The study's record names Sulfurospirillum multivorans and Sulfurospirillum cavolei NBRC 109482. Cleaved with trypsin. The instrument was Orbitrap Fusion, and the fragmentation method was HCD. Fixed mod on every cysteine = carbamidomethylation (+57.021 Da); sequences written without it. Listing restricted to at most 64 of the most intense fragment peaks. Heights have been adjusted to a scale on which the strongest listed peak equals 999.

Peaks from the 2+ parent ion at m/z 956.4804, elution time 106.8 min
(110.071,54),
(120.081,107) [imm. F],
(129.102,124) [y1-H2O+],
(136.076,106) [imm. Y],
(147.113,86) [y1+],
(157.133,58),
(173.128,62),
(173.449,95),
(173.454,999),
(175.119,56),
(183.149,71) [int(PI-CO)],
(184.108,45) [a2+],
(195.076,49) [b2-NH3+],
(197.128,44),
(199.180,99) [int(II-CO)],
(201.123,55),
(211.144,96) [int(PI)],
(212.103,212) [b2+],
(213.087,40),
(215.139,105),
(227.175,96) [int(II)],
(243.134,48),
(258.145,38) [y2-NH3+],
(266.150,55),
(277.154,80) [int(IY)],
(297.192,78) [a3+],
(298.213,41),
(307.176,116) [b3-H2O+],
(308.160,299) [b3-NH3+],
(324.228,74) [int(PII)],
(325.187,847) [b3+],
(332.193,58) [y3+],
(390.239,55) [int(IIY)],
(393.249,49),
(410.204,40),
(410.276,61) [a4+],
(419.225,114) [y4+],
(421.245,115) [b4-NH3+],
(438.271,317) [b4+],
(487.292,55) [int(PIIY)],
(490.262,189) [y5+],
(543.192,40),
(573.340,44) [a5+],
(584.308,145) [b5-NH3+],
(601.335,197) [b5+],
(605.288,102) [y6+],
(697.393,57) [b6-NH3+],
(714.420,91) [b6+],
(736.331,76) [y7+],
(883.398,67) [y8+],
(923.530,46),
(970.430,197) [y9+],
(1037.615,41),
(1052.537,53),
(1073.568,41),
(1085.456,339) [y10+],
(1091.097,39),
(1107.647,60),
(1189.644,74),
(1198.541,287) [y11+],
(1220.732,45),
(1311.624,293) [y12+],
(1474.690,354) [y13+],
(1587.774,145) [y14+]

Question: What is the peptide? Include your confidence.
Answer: NPIIYLIDSFMDASGQK 99%

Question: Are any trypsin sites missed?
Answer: Missed sites: 0.